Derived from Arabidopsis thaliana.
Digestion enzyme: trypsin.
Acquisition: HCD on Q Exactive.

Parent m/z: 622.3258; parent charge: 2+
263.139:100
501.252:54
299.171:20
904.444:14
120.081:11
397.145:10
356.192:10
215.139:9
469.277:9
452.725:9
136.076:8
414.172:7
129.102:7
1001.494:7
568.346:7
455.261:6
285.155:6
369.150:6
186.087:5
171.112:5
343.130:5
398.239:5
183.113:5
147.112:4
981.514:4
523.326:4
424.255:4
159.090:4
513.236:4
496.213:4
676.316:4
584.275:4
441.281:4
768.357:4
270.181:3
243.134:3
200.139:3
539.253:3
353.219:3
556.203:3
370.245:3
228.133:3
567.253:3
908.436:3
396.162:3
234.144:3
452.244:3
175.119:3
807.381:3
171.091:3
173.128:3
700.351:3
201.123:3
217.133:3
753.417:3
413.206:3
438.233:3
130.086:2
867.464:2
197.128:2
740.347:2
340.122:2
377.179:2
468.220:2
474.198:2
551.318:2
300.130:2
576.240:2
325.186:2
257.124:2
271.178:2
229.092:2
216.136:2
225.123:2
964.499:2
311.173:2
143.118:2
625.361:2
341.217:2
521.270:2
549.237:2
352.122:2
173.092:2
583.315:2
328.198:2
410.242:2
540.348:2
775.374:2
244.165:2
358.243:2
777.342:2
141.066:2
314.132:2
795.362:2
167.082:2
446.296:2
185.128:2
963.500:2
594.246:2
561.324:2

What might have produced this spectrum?
IGQVAVGGAGGNPF [99%]

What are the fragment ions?
imm. F: 120.081
a2: 143.118
b2: 171.112
int GGA: 186.087
int AVG: 228.133
int GGN: 229.092
y2: 263.139
int VAV: 270.181
a3: 271.178
int GQV: 285.155
b3: 299.171
int AGGN: 300.130
int GQVA: 356.192
a4: 370.245
y3: 377.179
b4: 398.239
a5: 441.281
b5-NH3: 452.244
b5: 469.277
y5-NH3: 474.198
a6: 540.348
b6-NH3: 551.318
b6: 568.346
b7: 625.361
b9: 753.417
y9: 775.374
b11: 867.464
b12-H2O: 963.500
b12-NH3: 964.499
b12: 981.514

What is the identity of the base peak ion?
m/z 263.139 is labelled y2, which refers to the last 2 residues (PF), charge 1+.

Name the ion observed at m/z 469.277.
The ion observed at m/z 469.277 is b5. It represents the first 5 residues (IGQVA), charge 1+.

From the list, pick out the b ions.
b2, b3, b4, b5, b6, b7, b9, b11 and b12.

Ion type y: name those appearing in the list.
y2, y3 and y9.